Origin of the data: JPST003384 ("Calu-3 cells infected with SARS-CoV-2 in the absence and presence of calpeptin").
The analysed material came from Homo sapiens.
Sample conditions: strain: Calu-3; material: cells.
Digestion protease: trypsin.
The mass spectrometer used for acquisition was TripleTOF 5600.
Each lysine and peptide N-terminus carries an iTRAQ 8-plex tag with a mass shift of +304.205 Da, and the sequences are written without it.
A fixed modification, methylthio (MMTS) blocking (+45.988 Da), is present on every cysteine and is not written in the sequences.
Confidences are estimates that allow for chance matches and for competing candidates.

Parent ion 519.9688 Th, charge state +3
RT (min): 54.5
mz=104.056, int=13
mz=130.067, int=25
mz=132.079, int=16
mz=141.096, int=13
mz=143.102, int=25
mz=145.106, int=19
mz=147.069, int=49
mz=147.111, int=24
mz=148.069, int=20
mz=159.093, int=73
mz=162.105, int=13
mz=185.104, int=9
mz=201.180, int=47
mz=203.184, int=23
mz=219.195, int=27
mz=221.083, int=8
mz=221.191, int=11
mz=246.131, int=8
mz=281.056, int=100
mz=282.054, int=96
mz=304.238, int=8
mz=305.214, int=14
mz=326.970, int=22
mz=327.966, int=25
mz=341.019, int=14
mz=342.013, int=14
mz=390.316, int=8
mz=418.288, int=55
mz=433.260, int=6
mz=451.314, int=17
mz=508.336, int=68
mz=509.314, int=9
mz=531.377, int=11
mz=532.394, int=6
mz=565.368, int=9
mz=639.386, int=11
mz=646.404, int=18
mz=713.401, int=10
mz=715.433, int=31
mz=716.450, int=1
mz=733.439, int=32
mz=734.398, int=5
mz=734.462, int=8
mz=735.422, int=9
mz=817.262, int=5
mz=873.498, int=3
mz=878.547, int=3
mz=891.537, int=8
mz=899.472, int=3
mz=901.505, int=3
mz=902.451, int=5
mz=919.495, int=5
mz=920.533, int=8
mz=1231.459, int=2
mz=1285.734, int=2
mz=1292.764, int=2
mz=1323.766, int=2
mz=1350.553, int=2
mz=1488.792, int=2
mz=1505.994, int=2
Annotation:
y1 451.31
y2 508.34
b1 418.29
b2 531.38
b3 646.40
b4 733.44
b4-H2O 715.43
b5-H2O 901.51
immonium W 159.09
Suggested sequence: LIDSWMGK 0.99
Elemental formula: C57[13C]14H116N16[15N]2O18S; Share of listed intensity explained: 28%; Bond coverage: 6 of 7; Protein's organism: Homo sapiens; Observed mass: 1556.885 Da; Order not fixed by the main ion series: W5-M6